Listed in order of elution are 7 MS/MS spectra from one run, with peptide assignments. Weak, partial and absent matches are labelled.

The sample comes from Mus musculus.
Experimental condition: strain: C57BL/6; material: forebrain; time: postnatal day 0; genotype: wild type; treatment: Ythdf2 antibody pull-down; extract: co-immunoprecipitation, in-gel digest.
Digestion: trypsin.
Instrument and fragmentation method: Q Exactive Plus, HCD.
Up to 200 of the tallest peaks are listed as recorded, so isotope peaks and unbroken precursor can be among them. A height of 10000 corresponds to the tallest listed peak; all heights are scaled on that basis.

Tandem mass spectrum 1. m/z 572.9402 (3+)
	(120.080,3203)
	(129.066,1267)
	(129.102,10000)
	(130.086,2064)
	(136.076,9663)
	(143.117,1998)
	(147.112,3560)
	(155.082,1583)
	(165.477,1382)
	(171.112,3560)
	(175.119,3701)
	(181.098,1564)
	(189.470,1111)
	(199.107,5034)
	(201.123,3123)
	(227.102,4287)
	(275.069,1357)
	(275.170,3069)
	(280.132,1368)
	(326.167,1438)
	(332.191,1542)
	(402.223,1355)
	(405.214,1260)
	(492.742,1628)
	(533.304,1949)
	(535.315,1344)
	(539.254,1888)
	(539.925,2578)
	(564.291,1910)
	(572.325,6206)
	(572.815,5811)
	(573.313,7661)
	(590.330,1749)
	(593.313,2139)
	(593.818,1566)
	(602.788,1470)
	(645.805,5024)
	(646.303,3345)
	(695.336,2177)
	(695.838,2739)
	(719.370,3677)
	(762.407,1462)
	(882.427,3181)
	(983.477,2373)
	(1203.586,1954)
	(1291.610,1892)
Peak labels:
y1	175.12
y3	405.21
y4	533.30
y5	719.37
y6	882.43
y7	983.48
y9	1203.59
y10++	645.81
y11++	695.34
y13+++	539.25
b2	199.11
b2-H2O	181.10
a2	171.11
int. PE	227.10
immonium Y	136.08
y10++ isotope	646.30
y11++ isotope	695.84
Sequence: TPEVSGYTYE[Carbamidomethyl]KTER [0.60]; or TPEVSGYTYEK[Carbamidomethyl]TER [0.10]
The fragments leave the site open.

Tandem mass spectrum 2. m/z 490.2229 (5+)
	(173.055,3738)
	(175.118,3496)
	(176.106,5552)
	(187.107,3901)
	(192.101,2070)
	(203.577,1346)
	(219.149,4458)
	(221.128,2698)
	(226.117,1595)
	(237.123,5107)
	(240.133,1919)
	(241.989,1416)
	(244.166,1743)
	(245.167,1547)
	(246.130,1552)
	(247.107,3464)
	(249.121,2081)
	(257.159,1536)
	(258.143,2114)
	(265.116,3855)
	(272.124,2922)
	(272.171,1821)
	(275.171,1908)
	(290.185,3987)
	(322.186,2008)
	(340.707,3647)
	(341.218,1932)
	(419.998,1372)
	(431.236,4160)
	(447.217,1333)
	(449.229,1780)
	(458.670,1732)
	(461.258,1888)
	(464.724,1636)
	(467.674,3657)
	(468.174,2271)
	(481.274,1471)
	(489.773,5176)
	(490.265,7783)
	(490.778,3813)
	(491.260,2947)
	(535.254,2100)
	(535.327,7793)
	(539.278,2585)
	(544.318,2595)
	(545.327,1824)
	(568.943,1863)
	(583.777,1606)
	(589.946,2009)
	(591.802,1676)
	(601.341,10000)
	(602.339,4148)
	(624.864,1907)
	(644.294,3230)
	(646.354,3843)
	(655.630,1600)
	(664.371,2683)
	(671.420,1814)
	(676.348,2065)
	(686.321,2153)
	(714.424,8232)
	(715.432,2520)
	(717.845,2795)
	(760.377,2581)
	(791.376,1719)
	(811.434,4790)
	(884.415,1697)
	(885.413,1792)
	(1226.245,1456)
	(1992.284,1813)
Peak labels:
y2	275.17
y4	539.28
y5	676.35
y5+++	226.12
y11++	717.85
y12++	791.38
y14++	884.42
y14+++	589.95
b2	173.06
b3	272.12
y2-H2O	257.16
y2-NH3	258.14
Sequence: GDVFTC[Carbamidomethyl]SVM[Oxidation]H[Carbamidomethyl]EALHNHYTQK [0.15]; or GDVFTC[Carbamidomethyl]SVM[Oxidation]HEALH[Carbamidomethyl]NHYTQK [0.10]; or GDVFTC[Carbamidomethyl]SVM[Oxidation]HE[Carbamidomethyl]ALHNHYTQK [0.10]
The fragments leave the site open.

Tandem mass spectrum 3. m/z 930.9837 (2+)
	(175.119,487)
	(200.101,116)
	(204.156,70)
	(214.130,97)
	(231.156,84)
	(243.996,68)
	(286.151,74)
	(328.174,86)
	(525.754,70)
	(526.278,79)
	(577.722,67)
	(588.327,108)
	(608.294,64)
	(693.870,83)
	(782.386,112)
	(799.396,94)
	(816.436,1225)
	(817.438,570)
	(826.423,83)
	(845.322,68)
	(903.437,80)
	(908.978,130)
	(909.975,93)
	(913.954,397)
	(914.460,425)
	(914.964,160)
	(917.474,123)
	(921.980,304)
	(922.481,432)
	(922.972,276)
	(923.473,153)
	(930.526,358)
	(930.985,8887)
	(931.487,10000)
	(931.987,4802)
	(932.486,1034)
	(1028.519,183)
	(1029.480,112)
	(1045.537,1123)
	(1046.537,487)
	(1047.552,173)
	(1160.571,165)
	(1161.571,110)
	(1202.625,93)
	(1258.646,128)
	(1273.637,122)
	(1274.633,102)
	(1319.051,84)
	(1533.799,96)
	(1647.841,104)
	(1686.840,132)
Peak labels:
y1	175.12
y9	917.47
y11	1160.57
y12	1273.64
y13++	693.87
y14	1533.80
y15	1647.84
b1	214.13
b2	328.17
b4	588.33
b6	816.44
b8	1045.54
b10	1258.65
b15	1686.84
y2-NH3	286.15
b6-NH3	799.40
b8-NH3	1028.52
p-H2O++	921.98
p-NH3++	922.48
p++	930.99
int. AQ	200.10
b6 isotope	817.44
p++ isotope	931.49
p++ 2nd isotope	931.99
p++ 3rd isotope	932.49
b8 isotope	1046.54
y11 isotope	1161.57
y12 isotope	1274.63
Sequence: [Carbamidomethyl]-RNFILDQTNVSAAAQR [0.90]
Modified residues: carbamidomethylation on the N-terminus | Calculated monoisotopic mass: 1859.9602 Da | Error: -4.0 ppm | Share of listed intensity explained: 90% | Protein: Heterogeneous nuclear ribonucleoprotein U (Hnrnpu, Q8VEK3)

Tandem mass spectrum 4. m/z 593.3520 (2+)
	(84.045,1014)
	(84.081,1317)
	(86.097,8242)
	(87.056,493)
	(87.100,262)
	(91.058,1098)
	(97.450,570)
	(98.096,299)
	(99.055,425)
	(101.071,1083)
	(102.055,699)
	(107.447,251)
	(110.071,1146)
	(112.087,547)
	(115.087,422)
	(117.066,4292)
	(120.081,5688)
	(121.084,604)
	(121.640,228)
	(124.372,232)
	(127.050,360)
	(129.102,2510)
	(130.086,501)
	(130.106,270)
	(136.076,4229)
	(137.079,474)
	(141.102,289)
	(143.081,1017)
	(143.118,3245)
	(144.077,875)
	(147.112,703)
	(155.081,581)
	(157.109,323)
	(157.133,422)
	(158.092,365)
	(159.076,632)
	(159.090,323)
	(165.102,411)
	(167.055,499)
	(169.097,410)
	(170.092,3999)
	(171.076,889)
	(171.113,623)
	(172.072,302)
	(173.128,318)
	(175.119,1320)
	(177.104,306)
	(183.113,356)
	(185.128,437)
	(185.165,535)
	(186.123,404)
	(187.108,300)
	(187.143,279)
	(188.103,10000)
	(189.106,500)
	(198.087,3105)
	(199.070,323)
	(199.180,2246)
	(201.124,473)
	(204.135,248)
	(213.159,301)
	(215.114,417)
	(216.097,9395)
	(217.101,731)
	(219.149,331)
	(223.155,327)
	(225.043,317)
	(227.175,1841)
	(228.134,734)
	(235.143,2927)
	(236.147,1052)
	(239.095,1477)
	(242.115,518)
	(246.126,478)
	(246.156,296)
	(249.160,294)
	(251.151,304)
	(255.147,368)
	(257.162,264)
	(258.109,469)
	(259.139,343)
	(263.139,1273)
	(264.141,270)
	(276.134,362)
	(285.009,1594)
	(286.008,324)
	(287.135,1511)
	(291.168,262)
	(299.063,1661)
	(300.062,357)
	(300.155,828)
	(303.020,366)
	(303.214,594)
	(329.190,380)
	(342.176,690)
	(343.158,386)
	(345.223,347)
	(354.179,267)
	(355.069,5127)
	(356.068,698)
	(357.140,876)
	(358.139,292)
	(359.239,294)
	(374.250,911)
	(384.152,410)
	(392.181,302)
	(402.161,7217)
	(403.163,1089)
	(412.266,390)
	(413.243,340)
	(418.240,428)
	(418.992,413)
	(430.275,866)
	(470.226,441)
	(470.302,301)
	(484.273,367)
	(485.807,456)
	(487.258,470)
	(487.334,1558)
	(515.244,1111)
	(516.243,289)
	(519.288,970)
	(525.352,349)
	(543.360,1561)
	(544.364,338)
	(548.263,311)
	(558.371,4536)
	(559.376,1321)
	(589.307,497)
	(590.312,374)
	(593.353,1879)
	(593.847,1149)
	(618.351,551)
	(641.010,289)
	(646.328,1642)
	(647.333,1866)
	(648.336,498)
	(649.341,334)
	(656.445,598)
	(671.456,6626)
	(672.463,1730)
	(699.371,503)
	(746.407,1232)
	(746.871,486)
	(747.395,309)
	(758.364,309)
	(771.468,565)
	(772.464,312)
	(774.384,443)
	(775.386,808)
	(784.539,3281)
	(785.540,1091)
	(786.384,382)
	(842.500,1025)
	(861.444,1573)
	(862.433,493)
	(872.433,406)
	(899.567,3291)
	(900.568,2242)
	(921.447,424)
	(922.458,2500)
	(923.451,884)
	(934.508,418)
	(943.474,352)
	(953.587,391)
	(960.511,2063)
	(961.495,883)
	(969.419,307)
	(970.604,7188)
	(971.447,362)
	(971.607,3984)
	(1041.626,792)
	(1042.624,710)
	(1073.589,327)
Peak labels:
y1	147.11
y2	303.21
y3	374.25
y4	487.33
y5	558.37
y6	671.46
y7	784.54
y8	899.57
y9	970.60
y9++	485.81
b2	216.10
b3	287.14
b4	402.16
b5	515.24
b7	699.37
y1-H2O	129.10
y1-NH3	130.09
b2-H2O	198.09
b4-H2O	384.15
a1	117.07
a2	188.10
a3	259.14
p++	593.35
int. AA-CO	115.09
int. AA	143.08
int. IA-CO	157.13
int. IA	185.13
int. II-CO	199.18
int. II	227.18
int. AAD	258.11
int. ADI	300.16
int. ALAR	412.27
immonium K-NH3	84.08
immonium L/I	86.10
immonium R-NH3	112.09
immonium L/I isotope	87.10
y1-H2O isotope	130.11
a2 isotope	189.11
b2 isotope	217.10
b4 isotope	403.16
b5 isotope	516.24
y5 isotope	559.38
y6 isotope	672.46
y7 isotope	785.54
y8 isotope	900.57
y9 isotope	971.61
Sequence: [Carbamidomethyl]-SAADIIALARK [0.60]

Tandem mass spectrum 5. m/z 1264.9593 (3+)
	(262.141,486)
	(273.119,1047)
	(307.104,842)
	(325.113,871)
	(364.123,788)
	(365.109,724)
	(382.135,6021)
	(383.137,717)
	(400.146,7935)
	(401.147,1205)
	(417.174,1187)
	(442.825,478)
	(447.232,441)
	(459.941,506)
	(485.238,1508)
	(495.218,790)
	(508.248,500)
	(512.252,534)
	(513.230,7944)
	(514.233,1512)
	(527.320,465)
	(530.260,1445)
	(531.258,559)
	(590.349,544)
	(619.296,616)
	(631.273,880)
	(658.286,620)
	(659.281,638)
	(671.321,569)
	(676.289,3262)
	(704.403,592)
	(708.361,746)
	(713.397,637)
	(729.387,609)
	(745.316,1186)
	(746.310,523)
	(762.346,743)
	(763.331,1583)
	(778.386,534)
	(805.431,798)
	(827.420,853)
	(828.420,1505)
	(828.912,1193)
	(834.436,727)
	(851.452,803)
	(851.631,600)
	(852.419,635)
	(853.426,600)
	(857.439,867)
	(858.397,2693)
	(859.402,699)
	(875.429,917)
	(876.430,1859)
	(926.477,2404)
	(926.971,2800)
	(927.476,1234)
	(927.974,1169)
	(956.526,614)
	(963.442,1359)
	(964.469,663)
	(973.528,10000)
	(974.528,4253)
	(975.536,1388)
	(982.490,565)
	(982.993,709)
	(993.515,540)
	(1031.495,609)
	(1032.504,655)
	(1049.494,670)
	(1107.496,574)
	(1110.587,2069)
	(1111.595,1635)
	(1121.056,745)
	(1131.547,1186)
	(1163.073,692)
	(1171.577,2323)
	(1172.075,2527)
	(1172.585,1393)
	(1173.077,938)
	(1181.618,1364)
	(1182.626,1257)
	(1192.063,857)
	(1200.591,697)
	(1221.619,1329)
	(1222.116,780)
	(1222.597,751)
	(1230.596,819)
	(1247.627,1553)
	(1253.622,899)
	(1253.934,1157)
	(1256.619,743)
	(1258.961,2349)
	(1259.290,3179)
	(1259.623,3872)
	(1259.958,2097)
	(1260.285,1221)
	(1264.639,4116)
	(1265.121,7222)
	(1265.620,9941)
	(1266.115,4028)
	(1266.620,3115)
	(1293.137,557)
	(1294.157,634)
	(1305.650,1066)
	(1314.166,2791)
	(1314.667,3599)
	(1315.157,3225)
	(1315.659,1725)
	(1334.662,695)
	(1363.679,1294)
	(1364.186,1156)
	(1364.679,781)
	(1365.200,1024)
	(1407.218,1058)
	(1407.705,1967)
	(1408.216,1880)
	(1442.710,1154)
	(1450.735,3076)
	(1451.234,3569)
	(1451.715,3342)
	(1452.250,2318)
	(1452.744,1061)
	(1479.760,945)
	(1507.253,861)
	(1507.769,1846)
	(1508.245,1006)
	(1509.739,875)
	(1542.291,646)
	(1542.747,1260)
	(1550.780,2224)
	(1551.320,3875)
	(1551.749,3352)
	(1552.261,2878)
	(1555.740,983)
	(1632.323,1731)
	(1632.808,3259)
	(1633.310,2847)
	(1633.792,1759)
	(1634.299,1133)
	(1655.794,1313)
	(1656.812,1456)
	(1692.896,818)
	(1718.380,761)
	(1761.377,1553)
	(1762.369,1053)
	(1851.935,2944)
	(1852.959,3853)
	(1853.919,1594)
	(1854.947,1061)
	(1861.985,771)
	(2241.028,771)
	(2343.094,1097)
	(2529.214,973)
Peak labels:
y2	262.14
y5	590.35
y6	704.40
y7	805.43
y9	973.53
y10	1110.59
y11	1181.62
y15	1655.79
y15++	828.42
y17	1851.94
y17++	926.48
y21++	1121.06
y22++	1171.58
y25++	1314.17
y26++	1363.68
y27++	1407.22
y28++	1450.74
y29++	1507.25
y30++	1550.78
y31++	1632.32
b2	273.12
b4	417.17
b5	530.26
b14	1451.72
y22-NH3++	1163.07
y25-NH3++	1305.65
y30-NH3++	1542.29
b4-NH3	400.15
b5-H2O	512.25
b5-NH3	513.23
b6-NH3	676.29
b7-H2O	762.35
b7-NH3	763.33
b8-H2O	875.43
b9-NH3	963.44
b10-H2O	1049.49
b12-H2O	1247.63
b13-H2O	1334.66
p-H2O+++	1258.96
int. PATNT	485.24
int. PVTC[Carbamidomethyl]NV	671.32
b4-NH3 isotope	401.15
b5-NH3 isotope	514.23
b5 isotope	531.26
y17++ isotope	926.97
y17++ 2nd isotope	927.48
y17++ 3rd isotope	927.97
y9 isotope	974.53
y9 2nd isotope	975.54
y10 isotope	1111.60
y22++ isotope	1172.08
y22++ 2nd isotope	1172.59
y22++ 3rd isotope	1173.08
y11 isotope	1182.63
p-H2O+++ isotope	1259.29
p-H2O+++ 2nd isotope	1259.62
p-H2O+++ 3rd isotope	1259.96
y25++ isotope	1314.67
y26++ isotope	1364.19
y26++ 2nd isotope	1364.68
y28++ isotope	1451.23
y15 isotope	1656.81
Sequence: [Carbamidomethyl]-QSSGLYSLSSVVSVTSSSQPVTC[Carbamidomethyl]NVAHPATNTKVDK [0.30]

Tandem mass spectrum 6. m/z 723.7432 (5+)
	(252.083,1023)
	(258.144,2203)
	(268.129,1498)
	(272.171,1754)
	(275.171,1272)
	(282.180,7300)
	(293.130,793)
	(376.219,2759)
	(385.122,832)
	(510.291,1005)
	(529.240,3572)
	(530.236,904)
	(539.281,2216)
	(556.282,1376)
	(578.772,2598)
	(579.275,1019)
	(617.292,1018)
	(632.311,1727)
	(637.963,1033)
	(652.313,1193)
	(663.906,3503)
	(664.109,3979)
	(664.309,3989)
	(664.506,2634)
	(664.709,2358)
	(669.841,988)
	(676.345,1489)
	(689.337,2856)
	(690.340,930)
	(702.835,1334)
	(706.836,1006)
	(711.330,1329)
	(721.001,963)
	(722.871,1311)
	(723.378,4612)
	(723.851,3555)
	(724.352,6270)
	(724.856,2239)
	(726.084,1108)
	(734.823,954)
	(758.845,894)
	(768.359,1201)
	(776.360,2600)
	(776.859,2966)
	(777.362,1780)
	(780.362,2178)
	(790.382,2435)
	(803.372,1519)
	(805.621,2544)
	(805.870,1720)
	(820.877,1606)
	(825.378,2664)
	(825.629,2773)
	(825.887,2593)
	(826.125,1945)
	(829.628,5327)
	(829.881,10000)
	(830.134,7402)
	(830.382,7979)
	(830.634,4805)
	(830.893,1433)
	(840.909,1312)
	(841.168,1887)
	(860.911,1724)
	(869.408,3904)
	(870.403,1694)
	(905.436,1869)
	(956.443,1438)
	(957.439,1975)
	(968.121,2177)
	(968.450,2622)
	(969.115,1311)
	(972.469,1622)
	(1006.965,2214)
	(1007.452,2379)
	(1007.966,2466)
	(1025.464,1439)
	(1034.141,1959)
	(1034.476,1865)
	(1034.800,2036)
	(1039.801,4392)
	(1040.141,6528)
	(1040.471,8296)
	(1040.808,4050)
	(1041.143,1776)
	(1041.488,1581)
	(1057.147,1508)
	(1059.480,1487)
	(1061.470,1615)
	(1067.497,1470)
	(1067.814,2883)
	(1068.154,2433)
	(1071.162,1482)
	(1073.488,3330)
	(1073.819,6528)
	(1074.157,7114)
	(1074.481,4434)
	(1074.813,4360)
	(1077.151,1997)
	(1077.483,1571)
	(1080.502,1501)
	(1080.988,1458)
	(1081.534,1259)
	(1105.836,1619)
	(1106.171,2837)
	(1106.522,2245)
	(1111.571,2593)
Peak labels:
y2	275.17
y3	376.22
y4	539.28
y5	676.35
y6	790.38
y9	1111.57
y9++	556.28
y11++	689.34
y15++	956.44
y15+++	637.96
y16++	1006.97
y17++	1080.50
y25+++	1039.80
y26+++	1073.49
y27+++	1105.84
y27^5	663.91
y2-NH3	258.14
b3-H2O	282.18
int. HYTQ	530.24
y27^5 isotope	664.11
y27^5 2nd isotope	664.31
y27^5 3rd isotope	664.51
y25+++ isotope	1040.14
y25+++ 2nd isotope	1040.47
y25+++ 3rd isotope	1040.81
y26+++ isotope	1073.82
y26+++ 2nd isotope	1074.16
y27+++ isotope	1106.17
Sequence: LSVPTSEWQRGDVFTC[Carbamidomethyl]SVM[Carbamidomethyl]HEALHNHYTQK [0.25]; or LSVPTSEWQRGDVFTC[Carbamidomethyl]SVMH[Carbamidomethyl]EALHNHYTQK [0.05]
The fragments leave the site open.

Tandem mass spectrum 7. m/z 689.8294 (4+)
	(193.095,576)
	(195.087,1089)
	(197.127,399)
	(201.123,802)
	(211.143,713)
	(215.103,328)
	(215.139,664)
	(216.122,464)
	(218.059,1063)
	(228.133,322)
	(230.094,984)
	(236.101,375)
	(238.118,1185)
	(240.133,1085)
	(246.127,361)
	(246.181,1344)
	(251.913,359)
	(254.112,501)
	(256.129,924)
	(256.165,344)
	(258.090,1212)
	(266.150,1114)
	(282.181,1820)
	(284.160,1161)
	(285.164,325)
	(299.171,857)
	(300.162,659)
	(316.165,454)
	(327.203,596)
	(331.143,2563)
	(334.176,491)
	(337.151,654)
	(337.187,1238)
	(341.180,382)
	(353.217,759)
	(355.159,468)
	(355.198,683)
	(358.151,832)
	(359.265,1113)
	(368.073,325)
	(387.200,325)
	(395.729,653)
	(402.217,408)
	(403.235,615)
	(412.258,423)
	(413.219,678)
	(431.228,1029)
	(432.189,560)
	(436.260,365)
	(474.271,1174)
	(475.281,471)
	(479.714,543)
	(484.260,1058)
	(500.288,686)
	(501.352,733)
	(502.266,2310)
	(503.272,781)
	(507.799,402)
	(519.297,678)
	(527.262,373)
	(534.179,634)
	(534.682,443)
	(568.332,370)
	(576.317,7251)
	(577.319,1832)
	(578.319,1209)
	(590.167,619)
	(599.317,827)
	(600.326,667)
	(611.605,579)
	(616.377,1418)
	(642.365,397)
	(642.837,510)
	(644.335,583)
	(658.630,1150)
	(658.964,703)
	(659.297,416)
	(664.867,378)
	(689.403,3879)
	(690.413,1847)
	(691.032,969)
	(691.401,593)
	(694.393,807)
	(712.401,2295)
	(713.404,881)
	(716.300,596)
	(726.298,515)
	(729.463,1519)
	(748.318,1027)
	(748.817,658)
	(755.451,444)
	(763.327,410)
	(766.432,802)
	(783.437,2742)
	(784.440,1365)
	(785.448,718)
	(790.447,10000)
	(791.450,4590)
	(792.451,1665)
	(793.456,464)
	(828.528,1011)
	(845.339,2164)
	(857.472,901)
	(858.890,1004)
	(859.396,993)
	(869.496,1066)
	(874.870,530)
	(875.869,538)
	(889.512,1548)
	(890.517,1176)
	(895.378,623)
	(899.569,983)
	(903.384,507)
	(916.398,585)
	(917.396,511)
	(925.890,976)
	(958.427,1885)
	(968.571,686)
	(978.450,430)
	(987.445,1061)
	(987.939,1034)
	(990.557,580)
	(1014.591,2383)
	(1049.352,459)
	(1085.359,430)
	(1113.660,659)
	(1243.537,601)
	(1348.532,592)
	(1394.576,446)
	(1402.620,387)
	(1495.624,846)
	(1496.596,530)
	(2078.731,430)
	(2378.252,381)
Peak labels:
y2	246.18
y3	359.27
y4	519.30
y5	576.32
y7	790.45
y7++	395.73
y8	889.51
y9	990.56
y16++	858.89
y18++	987.45
b3	256.13
b4	355.20
b5	502.27
b6	599.32
b7	712.40
b8	783.44
b13	1394.58
b14	1495.62
y8-H2O++	436.26
b3-H2O	238.12
b4-H2O	337.19
b5-H2O	484.26
b7-H2O	694.39
a3	228.13
a4	327.20
a5	474.27
int. TL-H2O	197.13
int. TV	201.12
int. PL	211.14
int. TL	215.14
int. C[Carbamidomethyl]G	218.06
int. PC[Carbamidomethyl]-CO	230.09
int. PC[Carbamidomethyl]	258.09
int. PSV-H2O	266.15
int. PLA	282.18
int. PSV	284.16
int. SVF-H2O	316.17
int. LGC[Carbamidomethyl]	331.14
int. SVF	334.18
int. PSVF	431.23
int. TLGC[Carbamidomethyl]	432.19
int. PSV isotope	285.16
b5 isotope	503.27
y5 isotope	577.32
y5 2nd isotope	578.32
b6 isotope	600.33
b7 isotope	713.40
b8 isotope	784.44
b8 2nd isotope	785.45
y7 isotope	791.45
y7 2nd isotope	792.45
y7 3rd isotope	793.46
y16++ isotope	859.40
y8 isotope	890.52
y18++ isotope	987.94
Sequence: APSVFPLAPC[Carbamidomethyl]C[Carbamidomethyl]GDTPSSTVTLGC[Carbamidomethyl]LVK plus a sodium ion in place of a proton (+21.982 Da), site not determined [0.90]